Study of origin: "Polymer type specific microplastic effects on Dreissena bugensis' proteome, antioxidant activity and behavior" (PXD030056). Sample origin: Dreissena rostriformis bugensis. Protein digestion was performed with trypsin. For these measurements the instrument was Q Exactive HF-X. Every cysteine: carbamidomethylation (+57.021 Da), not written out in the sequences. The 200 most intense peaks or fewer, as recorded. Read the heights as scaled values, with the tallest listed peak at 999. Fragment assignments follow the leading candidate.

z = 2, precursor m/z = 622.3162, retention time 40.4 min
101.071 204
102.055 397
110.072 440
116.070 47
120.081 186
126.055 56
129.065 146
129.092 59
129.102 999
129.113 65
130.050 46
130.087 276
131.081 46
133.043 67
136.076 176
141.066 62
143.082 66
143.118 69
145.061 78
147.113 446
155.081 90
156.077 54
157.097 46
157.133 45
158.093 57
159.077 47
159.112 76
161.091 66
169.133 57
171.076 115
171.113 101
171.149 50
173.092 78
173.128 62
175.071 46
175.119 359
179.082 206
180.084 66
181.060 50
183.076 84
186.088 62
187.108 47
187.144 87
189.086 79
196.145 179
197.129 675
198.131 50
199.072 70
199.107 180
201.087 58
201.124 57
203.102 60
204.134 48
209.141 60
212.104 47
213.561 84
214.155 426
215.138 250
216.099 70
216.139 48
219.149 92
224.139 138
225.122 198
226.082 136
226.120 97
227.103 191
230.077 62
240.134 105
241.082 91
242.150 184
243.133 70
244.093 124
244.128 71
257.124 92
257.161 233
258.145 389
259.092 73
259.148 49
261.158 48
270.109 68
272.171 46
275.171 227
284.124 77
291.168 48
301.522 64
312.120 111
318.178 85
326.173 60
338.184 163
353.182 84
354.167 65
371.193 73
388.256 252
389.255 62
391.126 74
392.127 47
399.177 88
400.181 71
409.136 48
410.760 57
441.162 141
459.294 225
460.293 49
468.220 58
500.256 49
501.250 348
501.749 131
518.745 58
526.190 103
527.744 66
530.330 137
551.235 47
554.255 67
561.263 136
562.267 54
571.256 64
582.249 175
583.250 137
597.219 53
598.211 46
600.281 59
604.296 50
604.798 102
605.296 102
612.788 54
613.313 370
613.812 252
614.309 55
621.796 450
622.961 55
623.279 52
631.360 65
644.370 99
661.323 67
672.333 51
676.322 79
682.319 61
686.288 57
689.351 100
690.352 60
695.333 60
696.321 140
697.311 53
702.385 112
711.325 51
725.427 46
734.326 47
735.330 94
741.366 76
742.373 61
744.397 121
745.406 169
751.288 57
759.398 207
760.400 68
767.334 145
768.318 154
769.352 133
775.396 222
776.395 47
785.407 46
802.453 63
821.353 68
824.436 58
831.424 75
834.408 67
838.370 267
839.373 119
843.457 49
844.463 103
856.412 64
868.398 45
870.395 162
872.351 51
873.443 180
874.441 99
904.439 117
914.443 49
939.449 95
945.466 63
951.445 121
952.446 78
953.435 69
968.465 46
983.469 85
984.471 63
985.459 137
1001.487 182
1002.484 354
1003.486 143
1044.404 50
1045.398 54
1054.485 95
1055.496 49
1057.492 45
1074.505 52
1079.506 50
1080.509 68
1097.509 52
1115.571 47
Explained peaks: 147.113 y1 +K, 275.171 y2 +Q, 388.256 y3 +L, 459.294 y4 +A, 530.330 y5 +A, 644.370 y6 +N, 759.398 y7 +D, 873.443 y8 +N, 1002.484 y9 +E, 1115.571 y10 +L, 242.150 b2 +QL, 371.193 b3 +E, 129.102 y1-H2O, 130.087 y1-NH3, 257.161 y2-H2O, 258.145 y2-NH3, 856.412 y8-NH3, 985.459 y9-NH3, 224.139 b2-H2O, 225.122 b2-NH3, 353.182 b3-H2O, 354.167 b3-NH3, 582.249 b5-H2O, 767.334 b7-H2O, 768.318 b7-NH3, 838.370 b8-H2O, 951.445 b9-H2O, 1079.506 b10-H2O, 101.071 a1, 214.155 a2, 613.313 parent-H2O²⁺, 257.124 int(NAA), 102.055 E immonium, 259.148 y2-NH3 13C, 389.255 y3 13C, 460.293 y4 13C, 583.250 b5-H2O 13C, 613.812 parent-H2O²⁺ 13C, 614.309 parent-H2O²⁺ 13C2, 760.400 y7 13C, 839.373 b8-H2O 13C, 874.441 y8 13C, 952.446 b9-H2O 13C, 1003.486 y9 13C
Peptide: QLENDNAALQK 99%
Modifications: none; Monoisotopic mass: 1242.6204 Da; Error: -2.1 ppm; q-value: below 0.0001; From protein: Paramyosin (DPMN_112278, A0A9D4QQI0); Residues: 370-380; Observed mass: 1242.618 Da; Order not shown by the fragments: none